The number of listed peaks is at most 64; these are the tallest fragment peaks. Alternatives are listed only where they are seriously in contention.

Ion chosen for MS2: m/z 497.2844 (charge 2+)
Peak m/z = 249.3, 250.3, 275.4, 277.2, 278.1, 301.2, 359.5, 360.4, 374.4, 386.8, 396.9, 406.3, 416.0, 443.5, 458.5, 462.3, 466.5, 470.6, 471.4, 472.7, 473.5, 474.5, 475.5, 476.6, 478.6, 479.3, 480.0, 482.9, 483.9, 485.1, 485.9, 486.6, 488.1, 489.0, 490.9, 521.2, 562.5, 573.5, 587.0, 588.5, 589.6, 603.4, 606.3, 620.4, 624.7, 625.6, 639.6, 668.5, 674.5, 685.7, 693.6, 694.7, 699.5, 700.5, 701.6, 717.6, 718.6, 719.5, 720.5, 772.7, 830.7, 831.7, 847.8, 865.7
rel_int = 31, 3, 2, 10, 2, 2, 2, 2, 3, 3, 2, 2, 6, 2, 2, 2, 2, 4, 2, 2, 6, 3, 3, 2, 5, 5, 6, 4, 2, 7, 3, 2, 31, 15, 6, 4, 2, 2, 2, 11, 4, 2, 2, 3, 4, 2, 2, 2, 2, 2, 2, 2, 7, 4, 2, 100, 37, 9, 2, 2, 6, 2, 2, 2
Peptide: YIEDVVKK [high]
PTMs: none
Elemental formula: C46H76N10O14
Calculated monoisotopic mass: 992.5542 Da
Precursor mass error: -0.0 ppm
Matched intensity: 64%
Bond coverage: 6 of 7
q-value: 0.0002
Protein match: 6-phosphogluconate dehydrogenase, decarboxylating (SELMODRAFT_168478, D8R545)
Peak identities: 717.6 y6 | 718.6 y6 iso1 | 488.1 precursor-H2O++ | 249.3 a2 | 588.5 y5 | 277.2 b2 | 719.5 b6 | 699.5 y6-H2O | 473.5 y4 | 589.6 y5 iso1 | 620.4 b5 | 374.4 y3 | 406.3 b3 | 847.8 b7 | 720.5 b6 iso1

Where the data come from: The specimen is from Selaginella moellendorffii. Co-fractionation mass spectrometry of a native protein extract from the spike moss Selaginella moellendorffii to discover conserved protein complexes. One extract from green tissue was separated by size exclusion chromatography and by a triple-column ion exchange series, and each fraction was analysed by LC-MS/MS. Experimental condition: run type: fraction series; material: green tissue; extract: native protein extract, size exclusion chromatography; fraction: SEC fraction 23. Proteins were subjected to digestion with trypsin. MS instrument: Orbitrap Fusion Lumos. Low-resolution MS/MS; allow 0.5 m/z on fragment masses.